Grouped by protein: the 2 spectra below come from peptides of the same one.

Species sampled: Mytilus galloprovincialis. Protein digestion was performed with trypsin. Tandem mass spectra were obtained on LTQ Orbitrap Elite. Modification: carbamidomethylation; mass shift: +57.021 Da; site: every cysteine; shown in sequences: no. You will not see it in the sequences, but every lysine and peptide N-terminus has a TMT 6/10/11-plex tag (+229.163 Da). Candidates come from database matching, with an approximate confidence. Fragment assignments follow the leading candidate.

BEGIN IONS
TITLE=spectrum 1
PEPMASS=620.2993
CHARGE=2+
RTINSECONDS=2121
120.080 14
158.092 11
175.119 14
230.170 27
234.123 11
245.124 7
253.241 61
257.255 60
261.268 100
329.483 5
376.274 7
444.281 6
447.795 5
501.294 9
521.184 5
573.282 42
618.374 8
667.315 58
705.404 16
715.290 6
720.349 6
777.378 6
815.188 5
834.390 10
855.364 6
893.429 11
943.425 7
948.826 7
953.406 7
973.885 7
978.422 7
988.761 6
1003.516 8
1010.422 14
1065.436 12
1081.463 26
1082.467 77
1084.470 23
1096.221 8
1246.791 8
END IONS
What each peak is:
120.080  immonium F
158.092  y1-NH3
175.119  y1
230.170  intact tag
245.124  y2-NH3
573.282  b4
667.315  y7
720.349  b5
777.378  b6
834.390  b7
953.406  y10
ID: GGNDFGGSGSR (secure)

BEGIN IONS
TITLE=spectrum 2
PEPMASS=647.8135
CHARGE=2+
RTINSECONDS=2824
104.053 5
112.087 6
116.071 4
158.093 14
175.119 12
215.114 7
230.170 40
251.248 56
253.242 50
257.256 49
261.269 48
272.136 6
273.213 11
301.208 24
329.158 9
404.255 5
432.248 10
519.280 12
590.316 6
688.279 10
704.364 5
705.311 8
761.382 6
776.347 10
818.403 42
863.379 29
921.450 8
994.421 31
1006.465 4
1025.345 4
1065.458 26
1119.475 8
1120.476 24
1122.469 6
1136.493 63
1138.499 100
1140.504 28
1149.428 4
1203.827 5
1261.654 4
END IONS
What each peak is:
104.053  immonium M
112.087  immonium R-NH3
158.093  y1-NH3
175.119  y1
215.114  y2-NH3
230.170  intact tag
272.136  y3-NH3
273.213  a1
301.208  b1
329.158  y4-NH3
404.255  a2
432.248  b2
519.280  b3
590.316  b4
688.279  y9-NH3
704.364  b6
705.311  y9
761.382  b7
776.347  y10
818.403  b8
863.379  y11
994.421  y12
1006.465  b10
ID: AMSAGGGGMGGGR (secure)

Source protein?
Nucleolin (MGAL_10B010794, A0A8B6CDF0).

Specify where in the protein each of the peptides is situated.
AMSAGGGGMGGGR (416-428), GGNDFGGSGSR (614-624).

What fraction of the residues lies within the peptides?
Of 837 residues, they cover 24 (3%).